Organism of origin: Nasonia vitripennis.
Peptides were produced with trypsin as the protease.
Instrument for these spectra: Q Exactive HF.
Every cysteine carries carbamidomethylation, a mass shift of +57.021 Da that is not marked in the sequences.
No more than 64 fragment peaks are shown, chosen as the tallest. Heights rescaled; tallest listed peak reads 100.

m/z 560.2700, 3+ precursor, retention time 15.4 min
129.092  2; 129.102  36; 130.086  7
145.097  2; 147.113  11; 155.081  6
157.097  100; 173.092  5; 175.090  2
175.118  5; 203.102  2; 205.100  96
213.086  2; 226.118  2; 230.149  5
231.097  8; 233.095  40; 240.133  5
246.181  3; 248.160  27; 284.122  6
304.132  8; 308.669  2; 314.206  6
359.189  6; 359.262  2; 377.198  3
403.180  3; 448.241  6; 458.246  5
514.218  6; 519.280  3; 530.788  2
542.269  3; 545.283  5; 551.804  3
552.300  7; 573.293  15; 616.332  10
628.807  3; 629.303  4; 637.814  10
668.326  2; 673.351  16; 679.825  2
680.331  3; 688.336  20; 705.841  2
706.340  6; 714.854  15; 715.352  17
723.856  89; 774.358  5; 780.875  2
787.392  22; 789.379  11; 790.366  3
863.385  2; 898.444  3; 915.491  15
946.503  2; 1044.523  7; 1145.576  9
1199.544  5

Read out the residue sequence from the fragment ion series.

From precursor m/z 560.2700 and charge 3+, the neutral mass comes to 1677.788 Da.

Starting from water plus a proton (19.018), the y series reads from the C-terminus:
y1 147.113: +128.095 = K
y2 248.160: +101.047 = T
y3 377.198: +129.038 = E
y4 448.241: +71.043 = A
y5 519.280: +71.039 = A
y6 616.332: +97.052 = P
y7 673.351: +57.019 = G
y8 787.392: +114.041 = N
y9 915.491: +128.099 = K
y10 1044.523: +129.032 = E
y11 1145.576: +101.053 = T
Gap from the last y ion to MH+: 533.22 = a stretch of undetermined residues

b ions, from the N-terminus, starting at a proton (1.007):
b2 233.095: +232.088 = tentatively M + T, order unknown
b3 304.132: +71.037 = A

Across the two ladders, b 304.132 to the complement of y 1145.576: 230.09 = tentatively E + T, or M + V, order unknown

Putting the steps together: (232.088 Da)A(230.09 Da)TEKNGPAAETK. This is not a full sequence.

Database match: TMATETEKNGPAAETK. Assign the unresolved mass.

TM weighs 232.088, for the gap of 232.088.
TE weighs 230.090, for the gap of 230.09.
Total: 1677.788 Da calculated, 1677.788 Da from the precursor.

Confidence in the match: 0.99
Labelled peaks: 147.113 y(1) +K; 248.160 y(2) +T; 377.198 y(3) +E; 448.241 y(4) +A; 519.280 y(5) +A; 616.332 y(6) +P; 308.669 y(6) 2+; 673.351 y(7) +G; 787.392 y(8) +N; 915.491 y(9) +K; 458.246 y(9) 2+; 1044.523 y(10) +E; 1145.576 y(11) +T; 573.293 y(11) 2+; 637.814 y(12) 2+ +E; 688.336 y(13) 2+ +T; 723.856 y(14) 2+ +A; 789.379 y(15) 2+ +M; 233.095 b(2) +TM; 304.132 b(3) +A; 129.102 y(1)-H2O; 130.086 y(1)-NH3; 230.149 y(2)-H2O; 359.189 y(3)-H2O; 628.807 y(12)-H2O 2+; 629.303 y(12)-NH3 2+; 679.825 y(13)-NH3 2+; 714.854 y(14)-H2O 2+; 715.352 y(14)-NH3 2+; 780.875 y(15)-NH3 2+; 205.100 a(2); 145.097 internal AT-CO; 155.081 internal GP; 173.092 internal AT; 203.102 internal TE-CO; 213.086 internal TE-H2O; 226.118 internal GPA; 231.097 internal TE; 240.133 internal PAA; 403.180 internal ATET; 680.331 y(13)-NH3 2+ isotope